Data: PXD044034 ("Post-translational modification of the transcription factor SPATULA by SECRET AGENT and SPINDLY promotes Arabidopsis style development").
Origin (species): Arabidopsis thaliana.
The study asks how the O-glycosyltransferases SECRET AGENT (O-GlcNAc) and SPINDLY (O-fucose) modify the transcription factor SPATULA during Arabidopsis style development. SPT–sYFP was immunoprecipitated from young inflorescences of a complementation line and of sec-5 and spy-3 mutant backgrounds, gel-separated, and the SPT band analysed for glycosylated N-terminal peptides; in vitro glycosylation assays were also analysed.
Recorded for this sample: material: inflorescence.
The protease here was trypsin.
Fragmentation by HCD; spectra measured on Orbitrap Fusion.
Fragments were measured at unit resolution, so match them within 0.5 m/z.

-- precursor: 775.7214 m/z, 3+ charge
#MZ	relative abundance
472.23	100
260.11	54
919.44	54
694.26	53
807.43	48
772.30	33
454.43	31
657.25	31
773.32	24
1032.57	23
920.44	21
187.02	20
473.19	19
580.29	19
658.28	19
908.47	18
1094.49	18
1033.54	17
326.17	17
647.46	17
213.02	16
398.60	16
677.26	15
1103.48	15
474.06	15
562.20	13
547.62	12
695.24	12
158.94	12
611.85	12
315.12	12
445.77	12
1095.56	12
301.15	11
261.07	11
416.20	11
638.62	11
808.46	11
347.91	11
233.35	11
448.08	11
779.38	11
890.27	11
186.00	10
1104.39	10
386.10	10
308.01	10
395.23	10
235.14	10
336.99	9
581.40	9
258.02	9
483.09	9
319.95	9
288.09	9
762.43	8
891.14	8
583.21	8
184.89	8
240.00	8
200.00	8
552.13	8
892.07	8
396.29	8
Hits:
1. IGHSNANITGEQALFDGQPDLK, probability 0.99
Formula: C100H157N29O35
Theoretical neutral mass: 2324.1397 Da
Precursor mass error: +1.2 ppm
Bond coverage: 13 of 21
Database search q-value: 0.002
Neutral mass: 2324.142 Da
Specificity: one end was not made by the enzyme
Order not shown by the fragments: I1-S4, N5-A6, G10-E11, G17-Q18, P19-D20, L21-K22
What each peak is:
260.11	y2 +LK
472.23	y4 +PD
657.25	y6 +GQ
772.30	y7 +D
919.44	y8 +F
1032.57	y9 +L
1103.48	y10 +A
395.23	b4
580.29	b6 +NA
694.26	b7 +N
347.91	b7(2+)
807.43	b8 +I
908.47	b9 +T
1094.49	b11 +GE
611.85	b12(2+) +Q
647.46	b13(2+) +A
583.21	y5-NH3
562.20	b6-H2O
677.26	b7-NH3
779.38	a8
473.19	y4 13C
581.40	b6 13C
695.24	b7 13C
808.46	b8 13C
920.44	y8 13C
1095.56	b11 13C
1104.39	y10 13C